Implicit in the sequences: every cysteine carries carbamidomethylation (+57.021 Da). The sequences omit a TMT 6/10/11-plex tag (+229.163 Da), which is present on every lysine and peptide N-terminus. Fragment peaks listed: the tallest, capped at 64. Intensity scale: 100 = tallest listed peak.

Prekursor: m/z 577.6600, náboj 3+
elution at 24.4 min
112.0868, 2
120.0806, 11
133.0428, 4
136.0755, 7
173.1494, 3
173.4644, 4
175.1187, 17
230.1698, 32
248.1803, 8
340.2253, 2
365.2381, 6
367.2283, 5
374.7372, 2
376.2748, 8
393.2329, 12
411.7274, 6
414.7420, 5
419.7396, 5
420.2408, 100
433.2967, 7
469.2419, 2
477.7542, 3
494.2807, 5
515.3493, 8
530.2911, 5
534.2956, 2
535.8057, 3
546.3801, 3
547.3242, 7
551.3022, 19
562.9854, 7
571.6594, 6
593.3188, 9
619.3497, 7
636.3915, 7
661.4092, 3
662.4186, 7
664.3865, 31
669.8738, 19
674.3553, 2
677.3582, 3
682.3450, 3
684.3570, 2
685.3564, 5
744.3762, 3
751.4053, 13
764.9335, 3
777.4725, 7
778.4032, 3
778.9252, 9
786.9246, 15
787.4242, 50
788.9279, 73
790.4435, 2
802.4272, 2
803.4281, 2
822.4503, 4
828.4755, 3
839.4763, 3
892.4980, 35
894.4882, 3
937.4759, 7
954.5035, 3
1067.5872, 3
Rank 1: YTGIIDCFKR - 99%
PTMs: only the fixed ones | Chemical formula: C73[13C]8H129N17[15N]2O20S | From protein: ADP/ATP translocase (CTHT_0015330, G0S1Y8) | Protein positions: 59-68 | Organism: Chaetomium thermophilum | Residues the ladder does not order: F8-K9
Matched peaks: 175.1187 = y1 +R, 340.2253 = y3^2+ +FK, 839.4763 = y4 +C, 420.2408 = y4^2+, 954.5035 = y5 +D, 477.7542 = y5^2+, 1067.5872 = y6 +I, 534.2956 = y6^2+, 619.3497 = y8^2+ +GI, 669.8738 = y9^2+ +T, 393.2329 = b1 +Y, 494.2807 = b2 +T, 551.3022 = b3 +G, 664.3865 = b4 +I, 777.4725 = b5 +I, 892.4980 = b6 +D, 778.9252 = b9^2+ +CFK, 515.3493 = y2-NH3, 662.4186 = y3-NH3, 822.4503 = y4-NH3, 411.7274 = y4-NH3^2+, 937.4759 = y5-NH3, 469.2419 = y5-NH3^2+, 365.2381 = a1, 636.3915 = a4, 571.6594 = precursor-H2O^3+, 112.0868 = imm R-NH3, 120.0806 = imm F, 133.0428 = imm C(cam), 136.0755 = imm Y, 230.1698 = cleaved tag

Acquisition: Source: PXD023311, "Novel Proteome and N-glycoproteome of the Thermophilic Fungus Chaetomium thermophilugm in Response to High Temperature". The sample was prepared from Thermochaetoides thermophila. Sample details: strain: CGMCC 3.17990; material: mycelium; medium: CCM medium; time: 3 days growth; temperature: 30, 50 and 55 °C mixed in one TMT set; fraction: 10. Digestion: trypsin. The peptide ions were fragmented by HCD; the mass spectrometer was Q Exactive Plus.